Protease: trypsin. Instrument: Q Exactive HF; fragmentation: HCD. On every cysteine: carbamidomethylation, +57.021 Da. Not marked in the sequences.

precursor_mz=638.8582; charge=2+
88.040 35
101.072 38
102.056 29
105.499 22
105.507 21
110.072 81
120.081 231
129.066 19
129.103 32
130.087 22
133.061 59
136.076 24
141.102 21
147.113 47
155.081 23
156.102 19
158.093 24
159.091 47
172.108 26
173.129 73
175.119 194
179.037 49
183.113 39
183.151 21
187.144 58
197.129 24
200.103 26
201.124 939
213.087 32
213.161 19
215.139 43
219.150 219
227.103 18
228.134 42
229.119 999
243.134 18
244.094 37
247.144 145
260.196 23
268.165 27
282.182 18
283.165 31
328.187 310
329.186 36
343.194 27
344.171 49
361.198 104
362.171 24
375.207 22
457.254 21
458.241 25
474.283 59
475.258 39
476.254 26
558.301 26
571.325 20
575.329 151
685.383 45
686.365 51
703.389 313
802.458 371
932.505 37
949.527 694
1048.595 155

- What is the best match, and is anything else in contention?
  {"DLVFVQTLWR": "very strong"}

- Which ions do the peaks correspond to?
  88.040 → a1
101.072 → imm Q
120.081 → imm F
158.093 → y1-NH3
159.091 → imm W
175.119 → y1
187.144 → TL-CO internal
197.129 → TL-H2O internal
201.124 → a2
213.161 → LV internal
215.139 → TL internal
219.150 → VF-CO internal
228.134 → VQ internal
229.119 → b2
247.144 → VF internal
328.187 → b3
343.194 → y5-H2O++
344.171 → y2-NH3
361.198 → y2
457.254 → y3-NH3
474.283 → y3
475.258 → b4
476.254 → FVQT internal
558.301 → y4-NH3
575.329 → y4
685.383 → y5-H2O
686.365 → y5-NH3
703.389 → y5
802.458 → y6
932.505 → y7-NH3
949.527 → y7
1048.595 → y8

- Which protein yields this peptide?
  Intestinal acid phosphatase (pho-1, Q19076, Caenorhabditis elegans), residues 26 to 35.

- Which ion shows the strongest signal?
  The ion observed at m/z 229.119 is b2. It represents the first 2 residues (DL), charge 1+.

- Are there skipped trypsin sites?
  No.